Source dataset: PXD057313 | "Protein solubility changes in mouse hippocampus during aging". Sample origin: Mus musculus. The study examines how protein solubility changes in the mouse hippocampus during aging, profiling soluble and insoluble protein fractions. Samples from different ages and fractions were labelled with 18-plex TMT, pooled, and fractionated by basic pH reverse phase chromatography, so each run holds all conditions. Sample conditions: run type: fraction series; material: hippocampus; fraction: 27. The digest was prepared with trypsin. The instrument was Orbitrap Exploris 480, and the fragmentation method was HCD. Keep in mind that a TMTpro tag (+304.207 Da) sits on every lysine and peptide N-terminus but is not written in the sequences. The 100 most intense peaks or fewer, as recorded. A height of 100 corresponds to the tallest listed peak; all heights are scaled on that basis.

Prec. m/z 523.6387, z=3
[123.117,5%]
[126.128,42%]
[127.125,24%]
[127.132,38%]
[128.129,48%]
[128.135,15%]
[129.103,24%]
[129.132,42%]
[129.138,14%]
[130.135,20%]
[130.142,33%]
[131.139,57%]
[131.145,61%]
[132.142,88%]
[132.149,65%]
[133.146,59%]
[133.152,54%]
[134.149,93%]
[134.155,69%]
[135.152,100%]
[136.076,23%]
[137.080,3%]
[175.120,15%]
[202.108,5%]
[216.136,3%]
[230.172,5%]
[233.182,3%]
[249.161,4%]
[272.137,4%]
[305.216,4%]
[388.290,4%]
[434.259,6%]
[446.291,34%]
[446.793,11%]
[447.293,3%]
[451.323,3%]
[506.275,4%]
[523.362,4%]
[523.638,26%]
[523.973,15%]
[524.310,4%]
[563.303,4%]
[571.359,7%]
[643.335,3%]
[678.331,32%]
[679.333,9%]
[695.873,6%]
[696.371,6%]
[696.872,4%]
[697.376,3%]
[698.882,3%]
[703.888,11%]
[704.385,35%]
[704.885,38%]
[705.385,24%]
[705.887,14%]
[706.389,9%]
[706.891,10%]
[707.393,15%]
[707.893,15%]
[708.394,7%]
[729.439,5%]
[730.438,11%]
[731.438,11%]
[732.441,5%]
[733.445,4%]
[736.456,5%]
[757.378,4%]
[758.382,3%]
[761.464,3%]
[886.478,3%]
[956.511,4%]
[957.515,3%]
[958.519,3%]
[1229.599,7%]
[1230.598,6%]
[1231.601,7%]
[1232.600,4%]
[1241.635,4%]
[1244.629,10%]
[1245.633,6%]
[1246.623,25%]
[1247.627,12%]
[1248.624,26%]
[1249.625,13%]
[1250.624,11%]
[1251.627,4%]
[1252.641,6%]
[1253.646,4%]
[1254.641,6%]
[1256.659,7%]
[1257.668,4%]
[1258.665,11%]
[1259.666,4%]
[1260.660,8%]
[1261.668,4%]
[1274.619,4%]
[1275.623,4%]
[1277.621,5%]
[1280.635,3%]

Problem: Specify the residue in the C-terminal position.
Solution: Arginine, written R.

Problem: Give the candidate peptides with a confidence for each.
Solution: EEDIGKNR
Conf.: very strong

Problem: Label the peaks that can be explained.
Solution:
- 175.120: y1
- 446.291: y5^2+
- 434.259: b1
- 563.303: b2
- 678.331: b3
- 272.137: y2-17
- 761.464: y4-17
- 523.638: precursor^3+
- 305.216: cleaved tag
- 126.128: tag reporter
- 127.125: tag reporter
- 127.132: tag reporter
- 128.129: tag reporter
- 128.135: tag reporter
- 129.132: tag reporter
- 129.138: tag reporter
- 130.135: tag reporter
- 130.142: tag reporter
- 131.139: tag reporter
- 131.145: tag reporter
- 132.142: tag reporter
- 132.149: tag reporter
- 133.146: tag reporter
- 133.152: tag reporter
- 134.149: tag reporter
- 134.155: tag reporter
- 135.152: tag reporter
- 446.793: y5^2+ M+1
- 447.293: y5^2+ M+2
- 523.973: precursor^3+ M+1
- 524.310: precursor^3+ M+2
- 679.333: b3 M+1

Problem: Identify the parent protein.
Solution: Ubiquitin-like modifier-activating enzyme 1 Y (Uba1y, P31254), residues 119 to 126; the same sequence is also encoded elsewhere (other genes: 2).

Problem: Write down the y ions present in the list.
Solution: y1 and y5.

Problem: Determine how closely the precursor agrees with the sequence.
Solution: m/z calculated: 523.6344. Resulting error: +8.1 ppm.

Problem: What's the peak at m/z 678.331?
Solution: m/z 678.331 is identified as b3, representing the first 3 residues (EED), charge 1+.